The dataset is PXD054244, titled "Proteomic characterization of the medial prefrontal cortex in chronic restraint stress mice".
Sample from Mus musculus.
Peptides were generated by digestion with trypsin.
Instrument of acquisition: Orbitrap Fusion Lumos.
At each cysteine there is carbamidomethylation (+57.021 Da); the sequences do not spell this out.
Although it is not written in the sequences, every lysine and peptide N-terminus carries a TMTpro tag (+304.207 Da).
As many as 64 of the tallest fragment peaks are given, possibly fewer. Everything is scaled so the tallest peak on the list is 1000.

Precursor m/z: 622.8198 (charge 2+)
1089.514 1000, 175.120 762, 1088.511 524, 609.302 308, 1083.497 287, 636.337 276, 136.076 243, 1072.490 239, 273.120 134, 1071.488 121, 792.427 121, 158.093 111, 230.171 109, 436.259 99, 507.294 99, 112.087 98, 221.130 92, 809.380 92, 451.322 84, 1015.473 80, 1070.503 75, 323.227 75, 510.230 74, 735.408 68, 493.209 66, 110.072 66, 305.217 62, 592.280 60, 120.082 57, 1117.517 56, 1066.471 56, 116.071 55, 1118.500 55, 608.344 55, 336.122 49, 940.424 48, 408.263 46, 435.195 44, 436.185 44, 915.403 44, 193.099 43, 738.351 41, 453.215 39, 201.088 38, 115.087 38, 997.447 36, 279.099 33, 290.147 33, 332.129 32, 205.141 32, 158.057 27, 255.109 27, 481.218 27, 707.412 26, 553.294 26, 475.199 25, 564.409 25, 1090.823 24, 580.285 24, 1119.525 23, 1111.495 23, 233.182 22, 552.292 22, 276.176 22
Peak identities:
imm(R-NH3)	112.09
imm(Y)	136.08
y1-NH3	158.09
y1	175.12
int. AE	201.09
y2-NH3	273.12
int. YD	279.10
y2	290.15
tag ion	305.22
int. GYD	336.12
a1	408.26
y3-H2O	435.20
y3-NH3	436.19
b1	436.26
y3	453.22
y4-NH3	493.21
b2	507.29
y4	510.23
y5-NH3	592.28
a3	608.34
y5	609.30
b3	636.34
a4	707.41
b4	735.41
y6	738.35
b5	792.43
y7	809.38
Top hit: MAEVGYDR [99%]
Precursor mass error: +4.7 ppm
Share of listed intensity explained: 46%
Cleavages seen: 7 of 7
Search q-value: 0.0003
Observed mass: 1243.625 Da